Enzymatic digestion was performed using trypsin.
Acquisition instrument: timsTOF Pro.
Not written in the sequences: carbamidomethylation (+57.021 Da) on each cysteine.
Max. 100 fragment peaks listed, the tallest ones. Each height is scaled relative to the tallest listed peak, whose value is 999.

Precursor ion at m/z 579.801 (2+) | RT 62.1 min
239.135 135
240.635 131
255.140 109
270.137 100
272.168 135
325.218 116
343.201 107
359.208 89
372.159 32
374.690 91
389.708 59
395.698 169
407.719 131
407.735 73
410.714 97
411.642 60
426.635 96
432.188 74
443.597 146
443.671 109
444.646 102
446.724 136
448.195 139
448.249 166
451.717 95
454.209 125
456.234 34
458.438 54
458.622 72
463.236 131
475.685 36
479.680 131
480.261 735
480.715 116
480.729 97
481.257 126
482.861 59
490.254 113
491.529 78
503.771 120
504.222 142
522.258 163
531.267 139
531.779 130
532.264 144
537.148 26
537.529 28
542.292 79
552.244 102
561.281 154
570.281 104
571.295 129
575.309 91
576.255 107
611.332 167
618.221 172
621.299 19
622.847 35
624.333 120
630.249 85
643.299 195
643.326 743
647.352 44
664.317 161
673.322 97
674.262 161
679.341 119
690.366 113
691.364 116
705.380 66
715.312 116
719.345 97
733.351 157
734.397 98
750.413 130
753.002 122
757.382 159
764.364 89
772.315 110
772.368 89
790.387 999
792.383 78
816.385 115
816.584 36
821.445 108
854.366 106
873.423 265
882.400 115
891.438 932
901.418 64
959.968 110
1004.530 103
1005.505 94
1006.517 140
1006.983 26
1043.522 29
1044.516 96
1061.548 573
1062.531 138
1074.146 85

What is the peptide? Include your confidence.
PGLTFYHAPR 99%

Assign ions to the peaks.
[(255.140, "y2-NH3"), (272.168, "y2"), (343.201, "y3"), (395.698, "y6 2+"), (448.195, "int(FYH)"), (463.236, "y4-NH3"), (480.261, "y4"), (531.267, "y9 2+"), (571.295, "precursor-NH3 2+"), (643.326, "y5"), (679.341, "b6"), (790.387, "y6"), (816.385, "b7"), (873.423, "y7-H2O"), (891.438, "y7"), (1004.530, "y8"), (1043.522, "y9-H2O"), (1044.516, "y9-NH3"), (1061.548, "y9")]

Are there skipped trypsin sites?
No.

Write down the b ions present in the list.
b6 and b7.

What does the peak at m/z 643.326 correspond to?
That peak, m/z 643.326, is y5: the last 5 residues (YHAPR), charge 1+.